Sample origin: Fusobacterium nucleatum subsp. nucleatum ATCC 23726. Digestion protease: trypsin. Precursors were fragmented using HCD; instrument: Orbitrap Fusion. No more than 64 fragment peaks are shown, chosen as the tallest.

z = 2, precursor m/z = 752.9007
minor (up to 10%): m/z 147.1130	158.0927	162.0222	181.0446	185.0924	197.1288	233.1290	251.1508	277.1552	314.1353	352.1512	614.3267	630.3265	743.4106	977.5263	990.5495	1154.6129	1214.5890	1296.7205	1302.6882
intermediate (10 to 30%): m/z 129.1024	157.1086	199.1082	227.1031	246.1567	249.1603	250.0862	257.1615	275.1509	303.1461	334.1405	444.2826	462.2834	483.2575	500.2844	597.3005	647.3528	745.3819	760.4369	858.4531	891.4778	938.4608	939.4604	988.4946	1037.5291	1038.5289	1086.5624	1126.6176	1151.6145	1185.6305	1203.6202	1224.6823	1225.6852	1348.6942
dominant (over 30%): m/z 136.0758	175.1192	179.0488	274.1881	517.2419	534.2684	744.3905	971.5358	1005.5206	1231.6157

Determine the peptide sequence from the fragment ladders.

Charge 2+ and m/z 752.9007 put the neutral mass of the precursor at 1503.787 Da.

We read the y series from the C-terminus, starting from water plus a proton (19.018):
y1 175.1192: +156.1014 = R
y2 274.1881: +99.0689 = V
y4 500.2844: +226.0963 = a gap that could be E + P
y5 614.3267: +114.0423 = N
y7 858.4531: +244.1264 = a gap that could be F + P, or L/I + M
y8 971.5358: +113.0827 = L/I
y9 1086.5624: +115.0266 = D
y10 1185.6305: +99.0681 = V
y11 1348.6942: +163.0637 = Y
Remainder from the last y ion to MH+: 156.10 = R

b ions in order from the N-terminus, measured from a proton (1.007):
b? 534.2684: +533.2611 = residues left unassigned
b? 647.3528: +113.0844 = L/I
b? 760.4369: +113.0841 = L/I
b? 891.4778: +131.0409 = M
b? 1005.5206: +114.0428 = N
b? 1231.6157: +226.0951 = a gap that could be E + P
Delta (MH+ - H2O - last b): 255.17 = a gap that could be R + V

So far the sequence reads RYVDLLMN[226.0951]VR, with masses in place of the unread parts. Read L as L or I.

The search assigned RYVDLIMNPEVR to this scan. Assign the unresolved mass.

PE accounts for the 226.0951 gap (calc. 226.095).
Calculated mass 1503.787 Da; observed 1503.787 Da.

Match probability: 99%
What each peak is: Imm-Y 136.0758 | y1-H2O 157.1086 | y1-NH3 158.0927 | y1 175.1192 | PE-CO internal 199.1082 | PE internal 227.1031 | y2-NH3 257.1615 | y2 274.1881 | b2-NH3 303.1461 | y4-NH3 483.2575 | y4 500.2844 | b4-NH3 517.2419 | b4 534.2684 | y5-NH3 597.3005 | y5 614.3267 | b5-NH3 630.3265 | b5 647.3528 | b6-NH3 743.4106 | p-NH3++ 744.3905 | b6 760.4369 | y7 858.4531 | b7 891.4778 | y8 971.5358 | a8 977.5263 | b8-NH3 988.4946 | b8 1005.5206 | y9 1086.5624 | y10 1185.6305 | a10 1203.6202 | b10-NH3 1214.5890 | b10 1231.6157 | y11 1348.6942